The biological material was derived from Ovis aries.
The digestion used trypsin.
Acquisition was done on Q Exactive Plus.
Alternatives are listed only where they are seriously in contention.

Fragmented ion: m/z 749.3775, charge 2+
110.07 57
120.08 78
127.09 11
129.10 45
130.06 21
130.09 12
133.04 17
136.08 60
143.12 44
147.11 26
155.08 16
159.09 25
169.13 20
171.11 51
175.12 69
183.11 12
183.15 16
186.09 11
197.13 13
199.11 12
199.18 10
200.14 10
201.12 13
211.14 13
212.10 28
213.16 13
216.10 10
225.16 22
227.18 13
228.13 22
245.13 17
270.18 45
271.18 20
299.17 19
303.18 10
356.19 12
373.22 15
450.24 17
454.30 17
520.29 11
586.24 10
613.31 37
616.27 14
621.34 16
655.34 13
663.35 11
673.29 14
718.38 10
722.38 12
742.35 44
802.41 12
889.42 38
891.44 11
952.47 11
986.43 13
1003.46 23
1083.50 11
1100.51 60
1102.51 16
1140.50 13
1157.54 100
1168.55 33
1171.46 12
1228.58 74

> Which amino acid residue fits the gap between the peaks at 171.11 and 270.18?
The match is valine (V): gap 99.07, residue mass 99.07.

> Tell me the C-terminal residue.
It is arginine (R).

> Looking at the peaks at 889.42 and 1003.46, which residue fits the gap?
A gap of 114.04 fits asparagine (N), residue mass 114.04.

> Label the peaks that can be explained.
y1 +R = 175.12 | y2 +Q = 303.18 | y3 +F = 450.24 | y4 +Y = 613.31 | y5 +E = 742.35 | y6 +F = 889.42 | y7 +N = 1003.46 | y8 +P = 1100.51 | y9 +G = 1157.54 | y10 +A = 1228.58 | b2 +GL = 171.11 | b3 +V = 270.18 | y7-NH3 = 986.43 | y8-NH3 = 1083.50 | y9-NH3 = 1140.50 | a2 = 143.12 | internal GP-CO = 127.09 | internal GP = 155.08 | internal PN = 212.10 | internal LV = 213.16 | internal VAG = 228.13 | imm F = 120.08 | imm Y = 136.08

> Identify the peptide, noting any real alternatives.
GLVAGPNFEYFQR (confident)

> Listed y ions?
y1, y2, y3, y4, y5, y6, y7, y8, y9 and y10.